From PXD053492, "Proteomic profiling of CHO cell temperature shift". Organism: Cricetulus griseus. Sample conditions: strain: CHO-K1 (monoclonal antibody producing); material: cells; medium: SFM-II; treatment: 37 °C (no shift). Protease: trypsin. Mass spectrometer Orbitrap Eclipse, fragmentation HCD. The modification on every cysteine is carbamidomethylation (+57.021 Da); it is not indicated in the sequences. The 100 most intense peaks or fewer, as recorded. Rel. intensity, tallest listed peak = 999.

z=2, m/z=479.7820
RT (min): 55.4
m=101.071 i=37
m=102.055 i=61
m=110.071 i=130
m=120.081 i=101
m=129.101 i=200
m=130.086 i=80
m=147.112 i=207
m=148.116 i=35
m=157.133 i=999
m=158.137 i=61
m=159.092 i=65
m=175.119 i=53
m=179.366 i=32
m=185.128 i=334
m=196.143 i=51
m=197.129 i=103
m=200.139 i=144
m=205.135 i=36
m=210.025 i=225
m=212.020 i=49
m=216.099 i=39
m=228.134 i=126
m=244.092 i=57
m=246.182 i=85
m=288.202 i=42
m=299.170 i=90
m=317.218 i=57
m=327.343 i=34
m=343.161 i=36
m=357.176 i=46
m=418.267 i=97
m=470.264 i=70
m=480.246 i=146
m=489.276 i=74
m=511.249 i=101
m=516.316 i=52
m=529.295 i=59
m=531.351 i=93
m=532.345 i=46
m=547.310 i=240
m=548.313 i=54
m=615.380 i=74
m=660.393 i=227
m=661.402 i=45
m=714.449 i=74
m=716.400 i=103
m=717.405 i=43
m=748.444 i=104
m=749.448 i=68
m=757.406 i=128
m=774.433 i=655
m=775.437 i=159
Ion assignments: y(1) = 147.11; y(2) = 246.18; y(3) = 317.22; y(4) = 418.27; y(5) = 547.31; y(6) = 660.39; y(7) = 774.43; b(2) = 185.13; b(3) = 299.17; y(1)-H2O = 129.10; y(1)-NH3 = 130.09; y(5)-H2O = 529.30; y(7)-NH3 = 757.41; a(2) = 157.13; int(LN-CO) = 200.14; int(LN) = 228.13; int(NIE) = 357.18; int(LNIE) = 470.26; immonium E = 102.06; y(1) 13C = 148.12; a(2) 13C = 158.14; y(5) 13C = 548.31; y(6) 13C = 661.40; y(7) 13C = 775.44
Match: ALNIETAVK
Posterior probability: 99%
PTMs: none; Theoretical neutral mass: 957.5495 Da; Precursor error: -0.1 ppm; Intensity explained: 67%; Bond coverage: 7 of 8; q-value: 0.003; Observed mass: 957.549 Da; Peptide ends: one end was not made by the enzyme; Residues whose order the peaks leave open: A1-L2